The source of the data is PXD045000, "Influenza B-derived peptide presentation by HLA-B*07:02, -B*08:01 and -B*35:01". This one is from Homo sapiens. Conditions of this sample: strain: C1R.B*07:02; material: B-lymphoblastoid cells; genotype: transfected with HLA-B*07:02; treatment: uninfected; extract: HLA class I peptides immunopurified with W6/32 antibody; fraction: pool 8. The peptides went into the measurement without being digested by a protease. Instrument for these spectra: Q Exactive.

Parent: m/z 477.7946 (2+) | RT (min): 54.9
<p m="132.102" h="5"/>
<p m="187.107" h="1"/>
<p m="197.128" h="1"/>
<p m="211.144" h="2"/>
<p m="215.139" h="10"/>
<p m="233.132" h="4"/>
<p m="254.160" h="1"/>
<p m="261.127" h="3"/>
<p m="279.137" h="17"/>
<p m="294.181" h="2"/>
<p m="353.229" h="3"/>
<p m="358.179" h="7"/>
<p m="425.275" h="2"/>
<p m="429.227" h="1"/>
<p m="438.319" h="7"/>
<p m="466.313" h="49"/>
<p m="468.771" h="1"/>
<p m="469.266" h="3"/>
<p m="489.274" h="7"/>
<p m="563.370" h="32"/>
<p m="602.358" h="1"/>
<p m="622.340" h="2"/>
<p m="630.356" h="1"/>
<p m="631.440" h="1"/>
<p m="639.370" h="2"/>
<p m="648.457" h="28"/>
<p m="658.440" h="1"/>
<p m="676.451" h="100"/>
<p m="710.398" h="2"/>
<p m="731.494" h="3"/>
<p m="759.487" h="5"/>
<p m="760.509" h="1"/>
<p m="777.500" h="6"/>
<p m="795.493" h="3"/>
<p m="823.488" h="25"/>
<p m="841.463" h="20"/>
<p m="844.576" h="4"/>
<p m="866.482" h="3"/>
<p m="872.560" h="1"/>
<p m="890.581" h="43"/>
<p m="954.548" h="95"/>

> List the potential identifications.
- RPVLPLM(ox)L (confidence 0.99)

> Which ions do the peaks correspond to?
y1 at 132.102, y2 at 279.137, y4 at 489.274, y5 at 602.358, b2 at 254.160, b3 at 353.229, b4 at 466.313, b5 at 563.370, b6 at 676.451, b7 at 823.488, y2-64 at 215.139, y2-18 at 261.127, y4-64 at 425.275, b6-18 at 658.440, b7-64 at 759.487, a4 at 438.319, a6 at 648.457, a7 at 795.493, int. PV at 197.128, int. LP at 211.144, int. PLM(ox) at 358.179

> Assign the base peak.
It is b6 at m/z 676.451: the first 6 residues (RPVLPL), charge 1+.

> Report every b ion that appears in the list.
b2, b3, b4, b5, b6 and b7.

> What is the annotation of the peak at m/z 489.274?
The peak at m/z 489.274 comes from y4, that is, the last 4 residues (PLML), charge 1+.

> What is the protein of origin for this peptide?
Zinc finger SWIM domain-containing protein 8 (ZSWIM8, A7E2V4), residues 918 to 925.